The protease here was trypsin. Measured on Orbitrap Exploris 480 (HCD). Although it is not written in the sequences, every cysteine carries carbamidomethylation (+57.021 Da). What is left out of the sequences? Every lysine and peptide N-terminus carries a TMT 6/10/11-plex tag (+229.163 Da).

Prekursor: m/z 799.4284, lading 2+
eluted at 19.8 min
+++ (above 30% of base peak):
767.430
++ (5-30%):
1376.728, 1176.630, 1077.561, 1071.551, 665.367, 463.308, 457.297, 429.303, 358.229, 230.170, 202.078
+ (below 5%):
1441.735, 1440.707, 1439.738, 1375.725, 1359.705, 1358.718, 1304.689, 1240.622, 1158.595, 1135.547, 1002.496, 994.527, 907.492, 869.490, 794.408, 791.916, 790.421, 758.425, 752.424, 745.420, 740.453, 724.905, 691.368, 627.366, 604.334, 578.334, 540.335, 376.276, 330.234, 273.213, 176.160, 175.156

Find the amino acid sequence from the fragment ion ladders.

Precursor: m/z 799.4284; charge: 2+; neutral mass: 1596.842 Da.

y ladder, starting at 19.018 for water plus a proton, read from the C-terminus:
y1 376.276: +357.258 = K(+229.16)
y2 463.308: +87.032 = S
y3 578.334: +115.026 = D
y4 665.367: +87.033 = S
y5 794.408: +129.041 = E
y6 907.492: +113.084 = L/I
y7 994.527: +87.035 = S
y9 1240.622: +246.095 = possibly M(+15.99) + V (order not shown)
From the last y ion to the whole peptide (MH+): 357.23 = Q with the terminal +229.16

b series, N-terminal residue first, counted from a proton (1.007):
b1 358.229: +357.222 = Q with the terminal +229.16
b2 457.297: +99.068 = V
b3 604.334: +147.037 = M(+15.99)
b4 691.368: +87.034 = S
b 1135.547: +444.179 = a stretch of undetermined residues
Beyond the last b ion, up to the whole peptide (MH+, less water): 444.29 = possibly K(+229.16) + S (order not shown)

It matches QVM[+15.9949]SIESDSK, which is 1596.843 Da by calculation. Caveat: nothing in these steps tells L from I.

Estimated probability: 0.99
Fragment ions: 376.28 (y1), 463.31 (y2), 578.33 (y3), 665.37 (y4), 794.41 (y5), 907.49 (y6), 994.53 (y7), 1240.62 (y9), 358.23 (b1), 457.30 (b2), 604.33 (b3), 691.37 (b4), 1135.55 (b8), 1077.56 (y8-CH4SO), 1176.63 (y9-CH4SO), 540.34 (b3-CH4SO), 627.37 (b4-CH4SO), 740.45 (b5-CH4SO), 869.49 (b6-CH4SO), 1071.55 (b8-CH4SO), 330.23 (a1), 429.30 (a2), 767.43 (p-CH4SO 2+), 790.42 (p-H2O 2+), 230.17 (whole tag)